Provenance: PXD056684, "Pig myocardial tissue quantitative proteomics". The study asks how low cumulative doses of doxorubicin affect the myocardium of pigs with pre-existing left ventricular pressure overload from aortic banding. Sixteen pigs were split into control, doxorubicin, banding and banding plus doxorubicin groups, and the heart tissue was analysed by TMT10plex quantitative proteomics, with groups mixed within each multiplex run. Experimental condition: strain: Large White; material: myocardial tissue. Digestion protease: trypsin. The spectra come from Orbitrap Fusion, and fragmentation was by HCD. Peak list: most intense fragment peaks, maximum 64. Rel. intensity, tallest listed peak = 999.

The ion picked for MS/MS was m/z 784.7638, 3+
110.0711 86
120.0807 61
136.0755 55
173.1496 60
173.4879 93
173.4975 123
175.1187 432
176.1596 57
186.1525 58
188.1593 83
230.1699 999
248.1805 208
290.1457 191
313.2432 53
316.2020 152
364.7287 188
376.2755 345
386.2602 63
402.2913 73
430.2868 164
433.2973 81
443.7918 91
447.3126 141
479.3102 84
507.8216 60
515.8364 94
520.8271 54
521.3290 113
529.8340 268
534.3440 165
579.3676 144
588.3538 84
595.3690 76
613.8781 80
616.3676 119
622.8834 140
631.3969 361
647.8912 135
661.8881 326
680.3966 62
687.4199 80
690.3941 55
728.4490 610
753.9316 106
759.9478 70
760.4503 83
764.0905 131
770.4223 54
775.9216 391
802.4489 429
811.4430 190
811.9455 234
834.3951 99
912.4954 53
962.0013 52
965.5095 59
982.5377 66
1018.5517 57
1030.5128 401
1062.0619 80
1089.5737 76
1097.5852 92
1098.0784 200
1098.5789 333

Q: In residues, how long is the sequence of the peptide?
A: It contains 18 residues.

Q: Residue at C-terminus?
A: It is arginine (R).

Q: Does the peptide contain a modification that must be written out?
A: Yes. To be listed: a TMT 6/10/11-plex tag on the N-terminus and a TMT 6/10/11-plex tag on K8.

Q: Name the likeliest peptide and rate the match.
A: (+229.16)-SLTGVDYK(+229.16)PVSVTGAEDR [very strong, 99%]

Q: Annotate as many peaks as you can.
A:
y1	175.1187
y2	290.1457
y8	834.3951
y10	1030.5128
y12++	775.9216
y16++	962.0013
y17++	1018.5517
b2	430.2868
b4	588.3538
b5	687.4199
b6	802.4489
b7	965.5095
b8++	661.8881
b10++	759.9478
a2	402.2913
imm Y	136.0755
intact tag	230.1699
b10++ isotope	760.4503

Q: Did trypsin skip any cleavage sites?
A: None.

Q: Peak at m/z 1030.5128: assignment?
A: The peak at m/z 1030.5128 comes from y10, that is, the last 10 residues (PVSVTGAEDR), charge 1+.

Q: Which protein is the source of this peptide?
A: Bifunctional glutamate/proline--tRNA ligase (EPRS1, A0A8D1MZQ5), residues 976 to 993; it is shared, with other genes numbering 9.